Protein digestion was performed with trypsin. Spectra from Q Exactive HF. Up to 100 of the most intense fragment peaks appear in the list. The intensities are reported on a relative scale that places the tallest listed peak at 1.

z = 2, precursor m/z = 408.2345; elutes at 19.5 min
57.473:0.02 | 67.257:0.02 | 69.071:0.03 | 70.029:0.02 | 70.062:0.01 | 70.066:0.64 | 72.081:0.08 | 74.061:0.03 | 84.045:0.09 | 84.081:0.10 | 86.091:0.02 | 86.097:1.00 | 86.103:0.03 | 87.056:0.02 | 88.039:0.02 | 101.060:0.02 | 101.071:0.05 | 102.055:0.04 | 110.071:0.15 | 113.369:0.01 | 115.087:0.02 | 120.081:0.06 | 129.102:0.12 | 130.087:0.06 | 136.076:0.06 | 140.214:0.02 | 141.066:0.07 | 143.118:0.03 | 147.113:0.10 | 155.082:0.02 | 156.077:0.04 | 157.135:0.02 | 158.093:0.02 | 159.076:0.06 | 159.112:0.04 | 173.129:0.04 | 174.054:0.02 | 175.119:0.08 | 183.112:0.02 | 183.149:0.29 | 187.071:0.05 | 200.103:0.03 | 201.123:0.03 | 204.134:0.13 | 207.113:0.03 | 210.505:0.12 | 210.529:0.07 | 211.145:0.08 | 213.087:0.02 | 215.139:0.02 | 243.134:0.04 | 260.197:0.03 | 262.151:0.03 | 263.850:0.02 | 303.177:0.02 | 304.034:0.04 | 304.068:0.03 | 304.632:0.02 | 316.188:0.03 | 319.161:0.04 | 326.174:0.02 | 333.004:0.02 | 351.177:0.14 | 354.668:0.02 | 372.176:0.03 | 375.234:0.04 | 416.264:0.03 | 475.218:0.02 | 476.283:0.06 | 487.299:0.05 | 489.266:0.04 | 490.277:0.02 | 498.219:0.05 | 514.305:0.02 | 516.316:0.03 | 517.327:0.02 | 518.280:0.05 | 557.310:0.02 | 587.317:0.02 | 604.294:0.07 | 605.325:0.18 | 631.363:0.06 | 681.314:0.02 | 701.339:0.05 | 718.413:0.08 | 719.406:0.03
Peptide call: PLLETSR, 0.30; alternatively PLETLSR, 0.15; alternatively PIETLSR, 0.15
Ion assignments for the leading candidate:
175.119: y1
262.151: y2
605.325: y5
718.413: y6
211.145: b2
158.093: y1-NH3
475.218: y4-NH3
587.317: y5-H2O
183.149: a2
215.139: int. LE-CO
243.134: int. LE
70.066: imm. P
74.061: imm. T
84.045: imm. E-H2O
86.097: imm. L/I
102.055: imm. E